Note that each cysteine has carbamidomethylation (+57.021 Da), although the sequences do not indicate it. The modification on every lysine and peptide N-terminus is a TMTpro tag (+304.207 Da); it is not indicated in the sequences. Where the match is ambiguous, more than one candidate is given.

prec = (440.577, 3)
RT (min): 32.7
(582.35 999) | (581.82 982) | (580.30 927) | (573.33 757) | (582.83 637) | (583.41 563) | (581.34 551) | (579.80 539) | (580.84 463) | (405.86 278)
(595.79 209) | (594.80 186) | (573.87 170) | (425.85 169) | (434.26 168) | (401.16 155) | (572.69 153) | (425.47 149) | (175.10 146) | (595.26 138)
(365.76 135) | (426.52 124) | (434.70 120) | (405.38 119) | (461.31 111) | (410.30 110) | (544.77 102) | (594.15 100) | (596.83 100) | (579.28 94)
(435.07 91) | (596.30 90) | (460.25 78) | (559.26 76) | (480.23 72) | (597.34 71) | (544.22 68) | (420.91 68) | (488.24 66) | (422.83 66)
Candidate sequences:
1) GVCAARPER | 90%
Calculated monoisotopic mass: 1318.7100 Da
Matched intensity: 14%
Bond coverage: 4 of 8
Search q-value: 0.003
Source protein: Small RNA 2'-O-methyltransferase (KY5_6115, A0A291QI62)
Fragment assignments:
mz,ion
175.10,y1+
401.16,y3+
434.70,precursor-H2O+++
460.25,b6++
461.31,b2+
480.23,y8++
573.33,b8++

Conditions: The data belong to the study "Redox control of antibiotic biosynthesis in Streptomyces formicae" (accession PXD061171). Origin (species): Streptomyces formicae. Recorded for this sample: material: whole-cell biomass; medium: SFM agar; time: 5 days growth. Proteolytic enzyme: trypsin. Note that the data were acquired on Orbitrap Eclipse with CID fragmentation. The fragment scans are low resolution (about ±0.5 m/z).